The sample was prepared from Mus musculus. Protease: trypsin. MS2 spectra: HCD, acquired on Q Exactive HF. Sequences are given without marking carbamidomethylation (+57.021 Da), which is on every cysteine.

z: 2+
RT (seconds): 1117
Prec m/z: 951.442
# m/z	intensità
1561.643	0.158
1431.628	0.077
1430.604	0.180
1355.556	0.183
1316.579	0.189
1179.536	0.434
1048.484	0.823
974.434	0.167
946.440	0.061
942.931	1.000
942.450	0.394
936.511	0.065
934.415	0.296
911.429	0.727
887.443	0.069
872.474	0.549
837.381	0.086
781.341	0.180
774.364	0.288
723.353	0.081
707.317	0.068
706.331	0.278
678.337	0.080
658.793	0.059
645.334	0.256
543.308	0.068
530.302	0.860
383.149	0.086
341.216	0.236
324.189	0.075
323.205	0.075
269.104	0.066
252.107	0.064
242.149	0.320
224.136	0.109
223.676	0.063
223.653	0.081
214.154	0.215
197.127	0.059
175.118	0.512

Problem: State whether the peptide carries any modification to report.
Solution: Modifications to report: none.

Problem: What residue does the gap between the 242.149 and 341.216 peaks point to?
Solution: Here the gap is 99.067, a match for valine (V) with its residue mass of 99.068.

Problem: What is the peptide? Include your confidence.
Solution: QLVMNHMHHEDQQVR - very high

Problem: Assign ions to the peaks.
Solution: y1 (175.118); a2 (214.154); b2-H2O (224.136); b2 (242.149); internal-NH (252.107); internal-HM (269.104); b3-H2O (323.205); b3-NH3 (324.189); b3 (341.216); internal-MNH (383.149); y4 (530.302); y5 (645.334); y10++ (658.793); b6-NH3 (706.331); y11-NH3++ (707.317); b6 (723.353); y6 (774.364); y12++ (781.341); b7-NH3 (837.381); y7 (911.429); parent-H2O++ (942.450); parent-NH3++ (942.931); b8-NH3 (974.434); y8 (1048.484); y9 (1179.536); y10 (1316.579); b11-NH3 (1355.556); y11 (1430.604); y12 (1561.643)